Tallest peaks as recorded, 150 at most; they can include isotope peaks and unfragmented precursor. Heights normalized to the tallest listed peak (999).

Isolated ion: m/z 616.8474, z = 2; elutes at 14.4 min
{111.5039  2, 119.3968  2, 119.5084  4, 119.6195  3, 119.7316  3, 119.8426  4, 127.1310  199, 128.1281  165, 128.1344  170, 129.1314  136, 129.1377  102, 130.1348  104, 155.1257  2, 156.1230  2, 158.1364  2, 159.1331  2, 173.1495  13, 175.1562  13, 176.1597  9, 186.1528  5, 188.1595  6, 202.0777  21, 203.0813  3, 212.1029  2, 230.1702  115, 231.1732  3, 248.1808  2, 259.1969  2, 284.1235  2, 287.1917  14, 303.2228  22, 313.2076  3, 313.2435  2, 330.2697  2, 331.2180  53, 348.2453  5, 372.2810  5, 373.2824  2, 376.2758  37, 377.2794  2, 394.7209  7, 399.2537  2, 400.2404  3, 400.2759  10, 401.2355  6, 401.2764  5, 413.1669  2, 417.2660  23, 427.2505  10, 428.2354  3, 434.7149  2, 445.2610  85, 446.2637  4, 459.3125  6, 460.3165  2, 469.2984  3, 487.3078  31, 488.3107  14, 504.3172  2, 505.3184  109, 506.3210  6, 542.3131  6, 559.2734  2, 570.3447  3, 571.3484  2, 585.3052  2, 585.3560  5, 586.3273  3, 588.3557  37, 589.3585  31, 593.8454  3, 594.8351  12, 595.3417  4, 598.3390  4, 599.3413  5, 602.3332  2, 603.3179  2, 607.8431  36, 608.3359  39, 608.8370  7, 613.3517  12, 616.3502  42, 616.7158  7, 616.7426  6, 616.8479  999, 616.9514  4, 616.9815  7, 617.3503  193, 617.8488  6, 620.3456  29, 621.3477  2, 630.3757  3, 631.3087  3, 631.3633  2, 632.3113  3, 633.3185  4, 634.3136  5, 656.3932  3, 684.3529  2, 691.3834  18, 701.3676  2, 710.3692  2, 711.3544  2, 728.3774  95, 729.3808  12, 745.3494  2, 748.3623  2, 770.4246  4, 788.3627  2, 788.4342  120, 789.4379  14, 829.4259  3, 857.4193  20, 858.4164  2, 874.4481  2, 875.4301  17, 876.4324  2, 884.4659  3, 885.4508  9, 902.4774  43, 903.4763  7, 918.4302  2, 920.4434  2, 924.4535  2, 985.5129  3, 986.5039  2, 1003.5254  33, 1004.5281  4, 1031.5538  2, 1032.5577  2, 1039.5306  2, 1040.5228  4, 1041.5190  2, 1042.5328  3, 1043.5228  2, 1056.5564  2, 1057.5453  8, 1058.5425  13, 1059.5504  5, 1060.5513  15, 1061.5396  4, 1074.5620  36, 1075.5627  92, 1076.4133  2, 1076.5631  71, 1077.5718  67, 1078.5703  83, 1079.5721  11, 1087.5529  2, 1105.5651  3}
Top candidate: [+229.1629]-TNPADEK[+229.1629] [near certain]
Modified residues: a TMT 6/10/11-plex tag on the N-terminus and a TMT 6/10/11-plex tag on K7 | Matched intensity: 78% | Bond coverage: 6 of 6 | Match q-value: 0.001 | Order not shown by the fragments: none
Identified fragments:
m/z 376.2758: y1
m/z 505.3184: y2
m/z 620.3456: y3
m/z 691.3834: y4
m/z 788.4342: y5
m/z 394.7209: y5^2
m/z 902.4774: y6
m/z 331.2180: b1
m/z 445.2610: b2
m/z 542.3131: b3
m/z 613.3517: b4
m/z 728.3774: b5
m/z 857.4193: b6
m/z 487.3078: y2-H2O
m/z 602.3332: y3-H2O
m/z 603.3179: y3-NH3
m/z 770.4246: y5-H2O
m/z 884.4659: y6-H2O
m/z 885.4508: y6-NH3
m/z 427.2505: b2-H2O
m/z 428.2354: b2-NH3
m/z 710.3692: b5-H2O
m/z 711.3544: b5-NH3
m/z 303.2228: a1
m/z 417.2660: a2
m/z 585.3560: a4
m/z 829.4259: a6
m/z 607.8431: precursor-H2O^2
m/z 608.3359: precursor-NH3^2
m/z 616.8479: precursor^2
m/z 212.1029: internal-NP
m/z 284.1235: internal-PAD
m/z 413.1669: internal-PADE
m/z 230.1702: intact tag
m/z 127.1310: reporter
m/z 128.1281: reporter
m/z 128.1344: reporter
m/z 129.1314: reporter
m/z 129.1377: reporter
m/z 130.1348: reporter
m/z 231.1732: intact tag 13C
m/z 377.2794: y1 13C
m/z 446.2637: b2 13C
m/z 488.3107: y2-H2O 13C
m/z 506.3210: y2 13C
m/z 608.8370: precursor-NH3^2 13C
m/z 617.3503: precursor^2 13C
m/z 617.8488: precursor^2 13C2
m/z 621.3477: y3 13C
m/z 729.3808: b5 13C
m/z 789.4379: y5 13C
m/z 858.4164: b6 13C
m/z 903.4763: y6 13C

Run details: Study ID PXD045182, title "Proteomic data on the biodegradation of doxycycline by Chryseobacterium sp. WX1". Taxonomy: Chryseobacterium sp. P567. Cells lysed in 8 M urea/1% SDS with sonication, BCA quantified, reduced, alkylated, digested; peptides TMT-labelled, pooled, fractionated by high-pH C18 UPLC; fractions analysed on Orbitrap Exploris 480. Sample conditions: strain: WX1; material: cells; time: 24 h; medium: doxycycline degradation medium. Proteins were digested with trypsin. The instrument was Orbitrap Exploris 480, and the fragmentation method was HCD.